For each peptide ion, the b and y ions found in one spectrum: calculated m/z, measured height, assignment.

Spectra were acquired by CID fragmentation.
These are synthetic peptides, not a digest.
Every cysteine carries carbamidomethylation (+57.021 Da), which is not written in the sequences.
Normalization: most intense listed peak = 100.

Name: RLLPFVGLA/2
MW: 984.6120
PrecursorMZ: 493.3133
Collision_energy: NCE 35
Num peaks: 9
260.160 3 y3
359.229 2 y4
383.277 5 b3
392.247 6 b7²⁺
448.789 100 b8²⁺
603.350 5 y6
627.398 3 b5
726.466 9 b6
783.488 16 b7

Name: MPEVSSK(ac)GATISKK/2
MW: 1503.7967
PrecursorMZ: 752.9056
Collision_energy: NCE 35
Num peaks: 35
229.101 5 b2
275.208 2 y2
358.143 29 b3
362.240 15 y3
429.705 13 b8²⁺
437.771 2 y8²⁺
457.212 10 b4
475.324 11 y4
481.287 3 y9²⁺
515.747 4 b10²⁺
524.803 5 y10²⁺
544.244 8 b5
572.289 4 b11²⁺
574.338 17 y11²⁺
576.372 18 y5
615.805 11 b12²⁺
631.276 7 b6
638.859 26 y12²⁺
647.409 14 y6
679.853 21 b13²⁺
687.385 90 y13²⁺
704.430 48 y7
801.381 5 b7
858.403 7 b8
874.536 18 y8
929.440 8 b9
961.568 34 y9
1030.487 15 b10
1048.600 100 y10
1143.571 5 b11
1147.668 30 y11
1230.604 3 b12
1276.711 17 y12
1358.698 15 b13
1373.763 4 y13

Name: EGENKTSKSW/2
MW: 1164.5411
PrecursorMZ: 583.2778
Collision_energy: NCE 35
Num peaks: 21
187.071 8 b2
205.097 32 y1
292.129 97 y2
316.114 3 b3
420.224 19 y3
425.725 46 y7²⁺
430.157 10 b4
437.717 44 b8²⁺
481.233 87 b9²⁺
490.246 25 y8²⁺
507.256 29 y4
518.757 100 y9²⁺
558.252 16 b5
608.304 57 y5
659.299 10 b6
736.399 21 y6
746.332 11 b7
850.442 35 y7
874.427 90 b8
961.458 22 b9
979.484 10 y8

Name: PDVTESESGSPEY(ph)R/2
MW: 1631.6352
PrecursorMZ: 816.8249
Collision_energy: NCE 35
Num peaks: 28
312.155 12 b3
413.203 7 b4
418.149 25 y2
438.168 1 y7²⁺
502.690 2 y8²⁺
542.246 21 b5
546.206 2 y9²⁺
547.191 3 y3
610.727 2 y10²⁺
629.278 11 b6
644.244 100 y4
661.251 3 y11²⁺
710.785 6 y12²⁺
731.276 31 y5
758.320 27 b7
768.299 38 y13²⁺
788.297 50 y6
845.352 13 b8
875.329 70 y7
902.374 7 b9
989.406 30 b10
1004.372 15 y8
1091.404 71 y9
1215.501 9 b12
1220.447 12 y10
1321.494 26 y11
1420.563 7 y12
1458.531 2 b13

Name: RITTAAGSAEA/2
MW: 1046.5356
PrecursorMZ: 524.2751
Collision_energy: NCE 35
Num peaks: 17
219.098 4 y2
290.135 3 y3
371.240 6 b3
377.167 2 y4
379.711 3 b8²⁺
415.230 13 b9²⁺
434.188 6 y5
472.288 3 b4
479.751 100 b10²⁺
505.225 6 y6
543.325 9 b5
576.262 2 y7
614.362 14 b6
671.383 6 b7
677.310 2 y8
758.416 14 b8
829.453 25 b9

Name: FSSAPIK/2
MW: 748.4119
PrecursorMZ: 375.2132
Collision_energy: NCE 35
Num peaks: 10
147.113 3 y1
235.108 48 b2
260.197 1 y2
301.679 2 y6²⁺
357.250 57 y3
428.287 6 y4
490.230 1 b5
515.319 100 y5
602.351 27 y6
603.314 13 b6

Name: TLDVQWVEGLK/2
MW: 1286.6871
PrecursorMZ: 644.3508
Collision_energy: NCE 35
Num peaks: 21
215.139 17 b2
260.197 3 y2
317.218 17 y3
330.166 28 b3
429.234 18 b4
430.237 6 y7²⁺
446.261 26 y4
479.771 4 y8²⁺
537.285 12 y9²⁺
545.329 22 y5
557.293 20 b5
593.827 4 y10²⁺
731.409 54 y6
743.372 9 b6
842.441 20 b7
859.467 57 y7
958.536 19 y8
971.483 10 b8
1028.505 5 b9
1073.563 100 y9
1141.589 25 b10

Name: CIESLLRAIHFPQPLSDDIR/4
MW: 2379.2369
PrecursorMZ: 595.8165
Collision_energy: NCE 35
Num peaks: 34
175.119 2 y1
274.122 5 b2
288.203 57 y2
403.165 6 b3
408.217 22 y7²⁺
447.576 2 b11³⁺
479.921 2 y12³⁺
503.600 1 y13³⁺
518.257 7 y4
520.772 26 y9²⁺
522.613 79 b13³⁺
528.797 4 b9²⁺
555.634 12 y14³⁺
605.289 33 y5
621.670 5 b16³⁺
631.023 2 y16³⁺
660.034 10 y17³⁺
662.836 5 y11²⁺
670.861 23 b11²⁺
698.354 29 b18³⁺
703.048 56 y18³⁺
716.365 2 b6
718.373 5 y6
719.387 4 b12²⁺
740.743 5 y19³⁺
754.896 2 y13²⁺
783.417 100 b13²⁺
815.426 34 y7
831.943 1 b14²⁺
888.485 10 b15²⁺
889.489 5 y15²⁺
943.503 2 b8
1040.537 2 y9
1056.587 2 b9

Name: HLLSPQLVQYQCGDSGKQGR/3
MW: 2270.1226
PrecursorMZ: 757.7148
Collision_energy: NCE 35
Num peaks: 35
251.150 11 b2
316.677 5 y6²⁺
360.199 3 y3
364.234 3 b3
395.235 2 b7²⁺
402.702 2 y8²⁺
444.769 3 b8²⁺
451.266 4 b4
482.717 1 y9²⁺
545.315 2 y5
590.330 2 b10²⁺
628.278 3 y11²⁺
632.347 7 y6
654.359 1 b11²⁺
676.378 4 b6
692.307 3 y12²⁺
734.374 2 b12²⁺
741.841 2 y13²⁺
789.462 5 b7
798.383 2 y14²⁺
804.396 4 y8
888.530 6 b8
910.939 28 y16²⁺
954.455 34 y17²⁺
956.473 5 b17²⁺
964.427 7 y9
1010.997 100 y18²⁺
1016.589 5 b9
1020.502 2 b18²⁺
1067.539 19 y19²⁺
1092.485 4 y10
1179.652 1 b10
1255.548 4 y11
1383.607 3 y12
1639.790 2 b14

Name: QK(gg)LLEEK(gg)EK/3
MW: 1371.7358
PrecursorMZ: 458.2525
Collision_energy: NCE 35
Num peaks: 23
147.113 9 y1
242.648 12 b3²⁺
259.650 21 y3²⁺
276.155 77 y2
299.190 5 b4²⁺
324.172 26 y4²⁺
363.711 15 b5²⁺
371.204 15 b2
388.693 37 y5²⁺
428.232 20 b6²⁺
445.235 21 y6²⁺
484.288 8 b3
501.777 16 y7²⁺
518.293 88 y3
549.301 15 b7²⁺
597.372 9 b4
613.822 16 b8²⁺
622.846 13 y8²⁺
647.336 100 y4
726.414 7 b5
776.378 35 y5
855.457 3 b6
889.463 1 y6